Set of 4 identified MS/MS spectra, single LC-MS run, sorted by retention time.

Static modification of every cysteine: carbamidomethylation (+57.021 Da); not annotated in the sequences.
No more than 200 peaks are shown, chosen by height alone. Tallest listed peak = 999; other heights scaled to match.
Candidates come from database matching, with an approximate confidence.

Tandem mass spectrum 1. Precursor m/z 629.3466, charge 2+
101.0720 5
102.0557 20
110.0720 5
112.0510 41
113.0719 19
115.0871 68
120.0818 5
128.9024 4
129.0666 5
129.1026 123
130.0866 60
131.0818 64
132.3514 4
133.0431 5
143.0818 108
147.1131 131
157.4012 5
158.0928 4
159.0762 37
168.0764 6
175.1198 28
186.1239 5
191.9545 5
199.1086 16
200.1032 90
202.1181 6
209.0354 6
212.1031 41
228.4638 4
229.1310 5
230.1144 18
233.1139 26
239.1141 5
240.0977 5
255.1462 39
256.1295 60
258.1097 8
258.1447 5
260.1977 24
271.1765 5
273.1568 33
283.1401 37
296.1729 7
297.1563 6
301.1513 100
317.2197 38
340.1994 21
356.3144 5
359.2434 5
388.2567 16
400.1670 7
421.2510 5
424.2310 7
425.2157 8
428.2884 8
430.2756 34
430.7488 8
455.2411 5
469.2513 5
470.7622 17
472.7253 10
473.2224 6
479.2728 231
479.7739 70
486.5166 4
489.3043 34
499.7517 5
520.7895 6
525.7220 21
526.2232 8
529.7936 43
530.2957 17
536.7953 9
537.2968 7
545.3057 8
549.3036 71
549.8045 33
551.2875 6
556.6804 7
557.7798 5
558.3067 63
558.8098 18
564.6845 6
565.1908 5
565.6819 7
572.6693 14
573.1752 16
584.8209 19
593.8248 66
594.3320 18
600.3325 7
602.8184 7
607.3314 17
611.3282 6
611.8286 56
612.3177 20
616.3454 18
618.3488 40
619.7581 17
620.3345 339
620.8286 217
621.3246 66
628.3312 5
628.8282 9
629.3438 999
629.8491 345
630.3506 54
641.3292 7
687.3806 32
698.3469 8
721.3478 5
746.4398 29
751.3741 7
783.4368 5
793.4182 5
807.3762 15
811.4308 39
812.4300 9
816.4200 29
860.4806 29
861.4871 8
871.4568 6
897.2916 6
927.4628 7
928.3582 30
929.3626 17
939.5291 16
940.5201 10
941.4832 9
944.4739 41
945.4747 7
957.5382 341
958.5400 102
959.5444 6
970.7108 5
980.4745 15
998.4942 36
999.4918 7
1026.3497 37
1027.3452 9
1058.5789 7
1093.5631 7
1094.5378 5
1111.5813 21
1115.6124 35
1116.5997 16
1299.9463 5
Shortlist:
1. AAGTPNKETAGLK	99%
Elemental formula: C53H92N16O19
Calculated mass: 1256.6725 Da
Precursor mass error: +4.9 ppm
Backbone bonds with an ion: 12 of 12
Taxon: Homo sapiens
Fragment ions:
| m/z | ion |
|---|---|
| 629.3438 | p++ |
| 629.8491 | p++ 13C |
| 957.5382 | y9 |
| 620.3345 | p-H2O++ |
| 479.2728 | y9++ |
| 620.8286 | p-NH3++ |
| 147.1131 | y1 |
| 129.1026 | y1-H2O |
| 143.0818 | b2 |
| 958.5400 | y9 13C |
| 301.1513 | b4 |
| 200.1032 | b3 |
| 549.3036 | y11-H2O++ |
| 479.7739 | y9++ 13C |
| 115.0871 | a2 |
| 593.8248 | y12++ |
| 621.3246 | p-NH3++ 13C |
| 131.0818 | GT-CO internal |
| 558.3067 | y11++ |
| 130.0866 | y1-NH3 |
| 256.1295 | GTP internal |
| 630.3506 | p++ 13C2 |
| 529.7936 | y10++ |
| 212.1031 | PN internal |
| 618.3488 | y6 |
| 317.2197 | y3 |
| 159.0762 | GT internal |
| 283.1401 | b4-H2O |
| 998.4942 | b11 |
| 1115.6124 | y11 |
| 489.3043 | y5 |
| 549.8045 | y11-H2O++ 13C |
| 273.1568 | a4 |
| 746.4398 | y7 |
| 860.4806 | y8 |
| 260.1977 | y2 |
| 1111.5813 | b12 |
| 340.1994 | PNK internal |
| 102.0557 | immonium E |
| 584.8209 | y12-H2O++ |
| 558.8098 | y11++ 13C |
| 594.3320 | y12++ 13C |
| 230.1144 | AGT internal |
| 470.7622 | y9-NH3++ |
| 530.2957 | y10++ 13C |
| 388.2567 | y4 |
| 939.5291 | y9-H2O |
| 199.1086 | TP internal |
| 980.4745 | b11-H2O |
| 940.5201 | y9-NH3 |
| 861.4871 | y8 13C |
| 430.7488 | y8++ |
| 1093.5631 | b12-H2O |
| 1058.5789 | y10 |
| 641.3292 | PNKETA internal |
| 751.3741 | b8-H2O |
| 600.3325 | y6-H2O |
| 999.4918 | b11 13C |
| 520.7895 | y10-H2O++ |
| 959.5444 | y9 13C2 |
| 1094.5378 | b12-NH3 |
| 101.0720 | AG-CO internal |
| 129.0666 | AG internal |
| 499.7517 | b11++ |
| 258.1447 | KE internal |

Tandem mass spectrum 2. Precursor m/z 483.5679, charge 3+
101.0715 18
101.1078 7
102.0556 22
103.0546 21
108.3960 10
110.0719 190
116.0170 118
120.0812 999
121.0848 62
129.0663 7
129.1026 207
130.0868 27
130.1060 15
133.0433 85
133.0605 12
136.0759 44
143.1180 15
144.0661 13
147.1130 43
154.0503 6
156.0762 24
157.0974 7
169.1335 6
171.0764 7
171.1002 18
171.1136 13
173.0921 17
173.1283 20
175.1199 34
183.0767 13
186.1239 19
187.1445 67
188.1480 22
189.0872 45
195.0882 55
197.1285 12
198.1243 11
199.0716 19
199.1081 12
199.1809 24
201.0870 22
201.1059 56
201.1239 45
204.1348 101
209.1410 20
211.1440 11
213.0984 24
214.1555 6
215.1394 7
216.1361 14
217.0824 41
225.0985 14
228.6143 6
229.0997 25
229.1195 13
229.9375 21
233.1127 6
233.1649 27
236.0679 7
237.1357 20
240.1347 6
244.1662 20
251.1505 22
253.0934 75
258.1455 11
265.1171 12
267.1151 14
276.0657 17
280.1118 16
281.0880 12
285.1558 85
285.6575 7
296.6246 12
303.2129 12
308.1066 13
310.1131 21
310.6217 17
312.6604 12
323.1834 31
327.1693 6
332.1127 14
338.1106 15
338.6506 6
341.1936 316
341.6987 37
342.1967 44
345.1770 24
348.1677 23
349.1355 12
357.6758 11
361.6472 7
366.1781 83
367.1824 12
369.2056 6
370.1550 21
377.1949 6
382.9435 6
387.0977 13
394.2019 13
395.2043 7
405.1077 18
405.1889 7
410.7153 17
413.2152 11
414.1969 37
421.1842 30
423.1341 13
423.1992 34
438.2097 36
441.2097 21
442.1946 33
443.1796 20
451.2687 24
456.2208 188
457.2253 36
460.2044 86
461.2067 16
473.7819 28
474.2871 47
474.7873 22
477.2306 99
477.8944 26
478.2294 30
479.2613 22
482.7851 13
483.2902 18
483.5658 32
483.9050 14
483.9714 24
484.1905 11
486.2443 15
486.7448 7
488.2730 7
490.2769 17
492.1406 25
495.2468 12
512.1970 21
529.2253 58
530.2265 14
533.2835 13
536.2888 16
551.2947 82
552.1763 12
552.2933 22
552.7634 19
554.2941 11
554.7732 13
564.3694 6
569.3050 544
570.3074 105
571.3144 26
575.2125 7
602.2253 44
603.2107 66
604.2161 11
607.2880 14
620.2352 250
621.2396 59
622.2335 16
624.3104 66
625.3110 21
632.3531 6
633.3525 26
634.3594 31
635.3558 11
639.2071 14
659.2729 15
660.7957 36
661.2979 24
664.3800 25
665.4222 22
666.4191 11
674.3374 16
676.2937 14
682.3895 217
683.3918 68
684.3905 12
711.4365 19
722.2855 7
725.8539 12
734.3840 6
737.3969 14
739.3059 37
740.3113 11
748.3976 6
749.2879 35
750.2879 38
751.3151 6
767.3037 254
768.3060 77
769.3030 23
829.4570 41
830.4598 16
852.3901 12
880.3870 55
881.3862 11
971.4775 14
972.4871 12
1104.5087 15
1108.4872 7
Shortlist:
1. KSEDCFILDHGK	99%
Elemental formula: C62H97N17O21S
Calculated mass: 1447.6766 Da
Precursor mass error: +3.7 ppm
Backbone bonds with an ion: 11 of 11
Taxon: Homo sapiens
Fragment ions:
| m/z | ion |
|---|---|
| 120.0812 | immonium F |
| 569.3050 | y5 |
| 341.1936 | y3 |
| 767.3037 | b6 |
| 620.2352 | b5 |
| 682.3895 | y6 |
| 129.1026 | y1-H2O |
| 110.0719 | immonium H |
| 456.2208 | y4 |
| 570.3074 | y5 13C |
| 204.1348 | y2 |
| 460.2044 | b4 |
| 285.1558 | y5++ |
| 133.0433 | immonium C(cam) |
| 366.1781 | LDH internal |
| 551.2947 | y5-H2O |
| 768.3060 | b6 13C |
| 253.0934 | DH internal |
| 683.3918 | y6 13C |
| 603.2107 | b5-NH3 |
| 121.0848 | immonium F 13C |
| 621.2396 | b5 13C |
| 880.3870 | b7 |
| 195.0882 | HG internal |
| 189.0872 | SE-CO internal |
| 201.1239 | LD-CO internal |
| 342.1967 | y3 13C |
| 602.2253 | b5-H2O |
| 147.1130 | y1 |
| 217.0824 | SE internal |
| 829.4570 | y7 |
| 739.3059 | a6 |
| 457.2253 | y4 13C |
| 438.2097 | y4-H2O |
| 660.7957 | y11++ |
| 749.2879 | b6-H2O |
| 423.1992 | LDHG internal |
| 442.1946 | b4-H2O |
| 483.5658 | p+++ |
| 323.1834 | y3-H2O |
| 478.2294 | p-NH3+++ 13C |
| 130.0868 | y1-NH3 |
| 571.3144 | y5 13C2 |
| 477.8944 | p-NH3+++ |
| 492.1406 | SEDC internal |
| 664.3800 | y6-H2O |
| 345.1770 | b3 |
| 661.2979 | y11++ 13C |
| 769.3030 | b6 13C2 |
| 552.2933 | y5-H2O 13C |
| 102.0556 | immonium E |
| 479.2613 | ILDH internal |
| 310.1131 | DHG internal |
| 443.1796 | b4-NH3 |
| 186.1239 | y2-H2O |
| 552.7634 | y9++ |
| 199.0716 | SE-H2O internal |
| 171.1002 | y3++ |
| 405.1077 | EDC internal |
| 276.0657 | DC internal |
| 310.6217 | b5++ |
| 173.0921 | b3++ |
| 830.4598 | y7 13C |
| 280.1118 | CF-CO internal |
| 461.2067 | b4 13C |
| 486.2443 | y8-H2O++ |
| 1104.5087 | y9 |
| 130.1060 | y1-H2O 13C |
| 216.1361 | b2 |
| 225.0985 | DH-CO internal |
| 971.4775 | y8-H2O |
| 483.9050 | p+++ 13C |
| 229.1195 | LD internal |
| 423.1341 | DCF internal |
| 308.1066 | CF internal |
| 387.0977 | EDC-H2O internal |
| 495.2468 | y8++ |
| 552.1763 | EDCF internal |
| 199.1081 | b2-NH3 |
| 852.3901 | a7 |
| 972.4871 | y8-H2O 13C |
| 367.1824 | LDH internal 13C |
| 684.3905 | y6 13C2 |
| 198.1243 | b2-H2O |
| 881.3862 | b7 13C |
| 740.3113 | a6 13C |
| 604.2161 | b5-NH3 13C |
| 486.7448 | y8-H2O++ 13C |
| 101.1078 | a1 |
| 285.6575 | y5++ 13C |
| 228.6143 | y4++ |
| 327.1693 | b3-H2O |

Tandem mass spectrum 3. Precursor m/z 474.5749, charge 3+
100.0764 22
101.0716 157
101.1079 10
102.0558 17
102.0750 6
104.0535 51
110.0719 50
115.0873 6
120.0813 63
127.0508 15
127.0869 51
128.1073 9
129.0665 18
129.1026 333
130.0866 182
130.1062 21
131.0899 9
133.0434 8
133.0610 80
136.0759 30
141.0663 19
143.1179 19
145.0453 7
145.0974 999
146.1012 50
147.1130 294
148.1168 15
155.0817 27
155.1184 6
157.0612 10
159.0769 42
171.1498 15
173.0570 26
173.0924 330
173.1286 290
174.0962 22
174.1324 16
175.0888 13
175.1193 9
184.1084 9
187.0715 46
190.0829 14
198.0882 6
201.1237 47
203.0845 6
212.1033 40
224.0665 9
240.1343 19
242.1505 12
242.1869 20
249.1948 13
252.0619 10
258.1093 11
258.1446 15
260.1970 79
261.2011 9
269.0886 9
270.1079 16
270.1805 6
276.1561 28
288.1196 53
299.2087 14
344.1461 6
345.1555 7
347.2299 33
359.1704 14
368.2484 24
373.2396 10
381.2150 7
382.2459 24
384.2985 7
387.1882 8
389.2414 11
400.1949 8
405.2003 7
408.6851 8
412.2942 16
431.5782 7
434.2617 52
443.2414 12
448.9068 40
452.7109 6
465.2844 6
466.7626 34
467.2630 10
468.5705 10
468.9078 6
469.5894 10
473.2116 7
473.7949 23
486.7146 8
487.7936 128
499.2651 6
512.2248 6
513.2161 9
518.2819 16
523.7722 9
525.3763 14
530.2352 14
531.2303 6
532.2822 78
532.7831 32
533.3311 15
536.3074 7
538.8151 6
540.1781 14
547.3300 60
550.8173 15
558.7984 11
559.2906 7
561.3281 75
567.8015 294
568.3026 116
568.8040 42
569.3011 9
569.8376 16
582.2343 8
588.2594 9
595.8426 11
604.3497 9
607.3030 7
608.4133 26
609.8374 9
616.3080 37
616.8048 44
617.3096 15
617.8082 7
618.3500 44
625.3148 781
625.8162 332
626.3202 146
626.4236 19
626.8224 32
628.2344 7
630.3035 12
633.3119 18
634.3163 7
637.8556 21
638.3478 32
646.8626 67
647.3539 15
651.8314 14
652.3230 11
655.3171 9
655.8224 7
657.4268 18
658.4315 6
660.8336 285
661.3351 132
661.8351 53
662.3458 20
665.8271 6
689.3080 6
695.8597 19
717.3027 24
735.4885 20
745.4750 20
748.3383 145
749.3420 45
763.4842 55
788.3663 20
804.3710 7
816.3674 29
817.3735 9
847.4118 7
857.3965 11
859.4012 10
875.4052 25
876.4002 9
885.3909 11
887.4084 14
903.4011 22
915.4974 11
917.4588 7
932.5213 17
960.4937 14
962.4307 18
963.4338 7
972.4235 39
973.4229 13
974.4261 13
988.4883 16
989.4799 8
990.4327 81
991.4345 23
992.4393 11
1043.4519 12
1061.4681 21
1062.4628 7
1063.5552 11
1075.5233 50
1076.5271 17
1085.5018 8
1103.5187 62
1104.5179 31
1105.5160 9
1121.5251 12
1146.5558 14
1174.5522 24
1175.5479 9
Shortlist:
1. TADAMNREVSSLK	99%
Elemental formula: C57H100N18O22S
Calculated mass: 1420.6980 Da
Precursor mass error: +3.4 ppm
Backbone bonds with an ion: 10 of 12
Taxon: Homo sapiens
Fragment ions:
| m/z | ion |
|---|---|
| 145.0974 | a2 |
| 625.3148 | y11++ |
| 129.1026 | y1-H2O |
| 625.8162 | y11++ 13C |
| 173.0924 | b2 |
| 567.8015 | y10++ |
| 147.1130 | y1 |
| 173.1286 | SL-CO internal |
| 660.8336 | y12++ |
| 130.0866 | y1-NH3 |
| 626.3202 | y11++ 13C2 |
| 661.3351 | y12++ 13C |
| 568.3026 | y10++ 13C |
| 260.1970 | y2 |
| 532.2822 | y9++ |
| 288.1196 | b3 |
| 661.8351 | y12++ 13C2 |
| 434.2617 | y4 |
| 104.0535 | immonium M |
| 146.1012 | a2 13C |
| 201.1237 | SL internal |
| 187.0715 | AD internal |
| 616.8048 | y11-NH3++ |
| 159.0769 | AD-CO internal |
| 568.8040 | y10++ 13C2 |
| 616.3080 | y11-H2O++ |
| 466.7626 | y8++ |
| 347.2299 | y3 |
| 532.7831 | y9++ 13C |
| 626.8224 | y11++ 13C3 |
| 155.0817 | b2-H2O |
| 174.0962 | b2 13C |
| 130.1062 | y1-H2O 13C |
| 242.1869 | y2-H2O |
| 932.5213 | y8 |
| 102.0558 | immonium E |
| 174.1324 | SL-CO internal 13C |
| 270.1079 | b3-H2O |
| 533.3311 | y5 |
| 148.1168 | y1 13C |
| 617.3096 | y11-NH3++ 13C |
| 651.8314 | y12-H2O++ |
| 175.0888 | AM-CO internal |
| 652.3230 | y12-NH3++ |
| 558.7984 | y10-H2O++ |
| 1063.5552 | y9 |
| 258.1093 | ADA internal |
| 915.4974 | y8-NH3 |
| 468.5705 | p-H2O+++ |
| 101.1079 | immonium K |
| 467.2630 | y8++ 13C |
| 261.2011 | y2 13C |
| 131.0899 | y1-NH3 13C |
| 523.7722 | y9-NH3++ |
| 569.3011 | y10++ 13C3 |
| 400.1949 | NRE internal |
| 559.2906 | y10-NH3++ |
| 617.8082 | y11-NH3++ 13C2 |
| 203.0845 | AM internal |
| 468.9078 | p-H2O+++ 13C |
| 499.2651 | NREV internal |

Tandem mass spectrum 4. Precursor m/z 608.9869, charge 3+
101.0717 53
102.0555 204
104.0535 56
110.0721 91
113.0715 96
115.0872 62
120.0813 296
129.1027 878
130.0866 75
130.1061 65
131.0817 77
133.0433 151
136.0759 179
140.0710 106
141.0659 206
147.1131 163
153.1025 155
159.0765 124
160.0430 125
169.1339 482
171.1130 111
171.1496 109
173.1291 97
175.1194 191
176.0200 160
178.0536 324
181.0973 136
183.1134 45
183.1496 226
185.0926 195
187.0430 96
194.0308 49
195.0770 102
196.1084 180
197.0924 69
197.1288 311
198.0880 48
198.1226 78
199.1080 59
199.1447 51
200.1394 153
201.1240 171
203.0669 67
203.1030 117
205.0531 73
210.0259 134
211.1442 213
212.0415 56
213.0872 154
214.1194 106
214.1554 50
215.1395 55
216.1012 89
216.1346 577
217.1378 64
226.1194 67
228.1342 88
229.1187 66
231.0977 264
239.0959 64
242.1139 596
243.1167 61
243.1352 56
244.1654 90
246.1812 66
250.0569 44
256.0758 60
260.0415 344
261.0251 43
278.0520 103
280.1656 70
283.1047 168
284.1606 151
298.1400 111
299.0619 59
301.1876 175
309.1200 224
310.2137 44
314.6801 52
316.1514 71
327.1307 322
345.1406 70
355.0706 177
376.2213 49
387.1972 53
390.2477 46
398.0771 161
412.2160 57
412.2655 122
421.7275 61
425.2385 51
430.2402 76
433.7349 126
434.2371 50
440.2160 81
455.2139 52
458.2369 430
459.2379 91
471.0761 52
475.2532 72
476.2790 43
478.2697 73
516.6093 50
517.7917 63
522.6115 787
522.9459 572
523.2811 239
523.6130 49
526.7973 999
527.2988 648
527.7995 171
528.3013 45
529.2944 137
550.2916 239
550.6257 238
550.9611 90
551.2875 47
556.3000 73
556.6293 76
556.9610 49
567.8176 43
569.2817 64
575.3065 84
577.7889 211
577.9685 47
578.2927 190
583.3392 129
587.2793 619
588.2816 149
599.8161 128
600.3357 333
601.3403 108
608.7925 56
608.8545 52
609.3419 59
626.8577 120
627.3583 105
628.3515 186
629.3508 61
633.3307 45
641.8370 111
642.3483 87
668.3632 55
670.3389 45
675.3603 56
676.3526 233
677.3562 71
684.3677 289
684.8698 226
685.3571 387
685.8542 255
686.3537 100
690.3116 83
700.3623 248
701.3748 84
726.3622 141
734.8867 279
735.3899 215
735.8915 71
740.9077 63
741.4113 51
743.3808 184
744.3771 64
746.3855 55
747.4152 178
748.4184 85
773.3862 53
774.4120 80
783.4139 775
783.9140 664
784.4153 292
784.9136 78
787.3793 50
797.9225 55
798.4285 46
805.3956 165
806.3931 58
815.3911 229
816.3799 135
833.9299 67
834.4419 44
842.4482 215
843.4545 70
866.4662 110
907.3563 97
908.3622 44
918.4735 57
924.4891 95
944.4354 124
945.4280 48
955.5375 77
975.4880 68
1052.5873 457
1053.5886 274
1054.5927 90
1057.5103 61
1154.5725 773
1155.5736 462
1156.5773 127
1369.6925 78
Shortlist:
1. GTTPVSKPLEDIEARPD	99%
Elemental formula: C78H129N21O29
Calculated mass: 1823.9265 Da
Precursor mass error: +6.8 ppm
Backbone bonds with an ion: 14 of 16
Taxon: Homo sapiens
Fragment ions:
| m/z | ion |
|---|---|
| 522.6115 | y14+++ |
| 783.4139 | y14++ |
| 1154.5725 | y10 |
| 783.9140 | y14++ 13C |
| 587.2793 | y5 |
| 242.1139 | b3-H2O |
| 522.9459 | y14+++ 13C |
| 1155.5736 | y10 13C |
| 458.2369 | y4 |
| 685.3571 | y12++ |
| 784.4153 | y14++ 13C2 |
| 734.8867 | y13++ |
| 231.0977 | y2 |
| 685.8542 | y12++ 13C |
| 700.3623 | y6 |
| 523.2811 | y14+++ 13C2 |
| 676.3526 | y12-H2O++ |
| 815.3911 | y7 |
| 735.3899 | y13++ 13C |
| 577.7889 | y10++ |
| 141.0659 | b2-H2O |
| 102.0555 | immonium E |
| 578.2927 | y10++ 13C |
| 213.0872 | y2-H2O |
| 284.1606 | PVS internal |
| 588.2816 | y5 13C |
| 1156.5773 | y10 13C2 |
| 944.4354 | y8 |
| 159.0765 | b2 |
| 641.8370 | y11++ |
| 686.3537 | y12++ 13C2 |
| 459.2379 | y4 13C |
| 774.4120 | y14-H2O++ |
| 784.9136 | y14++ 13C3 |
| 1369.6925 | y12 |
| 131.0817 | a2 |
| 735.8915 | y13++ 13C2 |
| 833.9299 | y15++ |
| 569.2817 | y10-NH3++ |
| 1057.5103 | y9 |
| 243.1167 | b3-H2O 13C |
| 797.9225 | b15++ |
| 387.1972 | y3 |
| 455.2139 | PLED internal |
| 523.6130 | y14+++ 13C3 |
| 798.4285 | b15++ 13C |

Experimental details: Source organism: Homo sapiens. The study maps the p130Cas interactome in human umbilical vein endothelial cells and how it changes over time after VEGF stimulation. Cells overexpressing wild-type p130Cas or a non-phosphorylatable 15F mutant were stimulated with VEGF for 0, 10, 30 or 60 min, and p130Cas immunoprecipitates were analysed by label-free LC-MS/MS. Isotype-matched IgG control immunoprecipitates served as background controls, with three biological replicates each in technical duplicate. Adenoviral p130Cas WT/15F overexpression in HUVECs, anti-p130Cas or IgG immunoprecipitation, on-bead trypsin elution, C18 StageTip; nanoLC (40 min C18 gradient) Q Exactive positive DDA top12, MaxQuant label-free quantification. Conditions of this sample: strain: HUVEC; material: endothelial cell lysate immunoprecipitate; treatment: VEGF; time: 60 min; extract: control IP (mouse IgG); method: nanoLC-MS/MS Q Exactive, label-free DDA. Peptides were fragmented with HCD.